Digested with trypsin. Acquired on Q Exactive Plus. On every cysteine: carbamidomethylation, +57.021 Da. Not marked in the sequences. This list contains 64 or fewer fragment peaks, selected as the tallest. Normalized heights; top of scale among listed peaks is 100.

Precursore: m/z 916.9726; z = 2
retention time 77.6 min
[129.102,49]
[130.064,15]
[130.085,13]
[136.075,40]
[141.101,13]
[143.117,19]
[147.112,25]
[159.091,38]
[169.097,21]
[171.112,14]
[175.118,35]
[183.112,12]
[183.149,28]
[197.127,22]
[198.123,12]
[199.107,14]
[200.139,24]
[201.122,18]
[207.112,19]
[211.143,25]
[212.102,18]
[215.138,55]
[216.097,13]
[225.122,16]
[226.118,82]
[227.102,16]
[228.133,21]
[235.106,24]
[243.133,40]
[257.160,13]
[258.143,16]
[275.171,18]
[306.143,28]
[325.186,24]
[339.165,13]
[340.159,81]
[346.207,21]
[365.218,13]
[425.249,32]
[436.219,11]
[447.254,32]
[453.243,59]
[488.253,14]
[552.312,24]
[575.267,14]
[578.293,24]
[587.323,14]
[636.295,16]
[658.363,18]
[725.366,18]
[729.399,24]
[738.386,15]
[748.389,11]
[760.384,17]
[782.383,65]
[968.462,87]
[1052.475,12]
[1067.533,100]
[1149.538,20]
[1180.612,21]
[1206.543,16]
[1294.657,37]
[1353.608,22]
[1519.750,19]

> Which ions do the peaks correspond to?
147.112 = y1+, 275.171 = y2+, 346.207 = y3+, 447.254 = y4+, 578.293 = y5+, 725.366 = y6+, 782.383 = y7+, 968.462 = y8+, 1067.533 = y9+, 1180.612 = y10+, 1294.657 = y11+, 760.384 = y13++, 243.133 = b2+, 129.102 = y1-H2O+, 130.085 = y1-NH3+, 257.160 = y2-H2O+, 258.143 = y2-NH3+, 225.122 = b2-H2O+, 636.295 = b6-NH3+, 748.389 = b7-H2O+, 215.138 = a2+, 141.101 = int. AP-CO, 169.097 = int. AP, 198.123 = int. PQ-CO, 200.139 = int. NI-CO, 226.118 = int. PQ, 228.133 = int. NI, 340.159 = int. PQN, 453.243 = int. PQNI, 552.312 = int. PQNIV, 738.386 = int. PQNIVW, 159.091 = imm(W)

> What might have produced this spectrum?
  ELAPQNIVWGFMTAQK, 0.99

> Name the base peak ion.
That peak, m/z 1067.533, is y9+: the last 9 residues (VWGFMTAQK), charge 1+.

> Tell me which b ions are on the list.
b2.

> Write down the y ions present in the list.
y1, y2, y3, y4, y5, y6, y7, y8, y9, y10, y11 and y13.